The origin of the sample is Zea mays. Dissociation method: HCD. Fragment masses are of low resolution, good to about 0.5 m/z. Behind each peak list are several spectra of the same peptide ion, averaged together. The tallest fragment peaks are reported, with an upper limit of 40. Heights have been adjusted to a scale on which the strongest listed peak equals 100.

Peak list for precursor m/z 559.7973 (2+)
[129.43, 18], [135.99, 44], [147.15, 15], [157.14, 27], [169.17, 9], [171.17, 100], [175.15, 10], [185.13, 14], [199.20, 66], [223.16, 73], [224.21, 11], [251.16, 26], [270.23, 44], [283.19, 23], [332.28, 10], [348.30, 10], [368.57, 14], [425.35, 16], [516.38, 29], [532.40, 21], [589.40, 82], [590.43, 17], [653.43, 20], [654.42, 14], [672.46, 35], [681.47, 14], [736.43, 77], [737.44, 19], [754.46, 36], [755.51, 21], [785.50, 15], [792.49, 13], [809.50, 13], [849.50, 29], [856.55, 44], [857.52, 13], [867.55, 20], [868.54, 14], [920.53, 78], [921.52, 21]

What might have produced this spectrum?
1. VVAIM(ox)GPSGSGK - almost certain

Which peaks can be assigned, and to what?
* 147.15 = y(1)
* 171.17 = a(2)
* 199.20 = b(2)
* 270.23 = b(3)
* 348.30 = y(4)
* 425.35 = y(9)²⁺
* 532.40 = y(6)
* 589.40 = y(7)
* 590.43 = y(7) 13C
* 736.43 = y(8)
* 737.44 = y(8) 13C
* 849.50 = y(9)
* 920.53 = y(10)
* 921.52 = y(10) 13C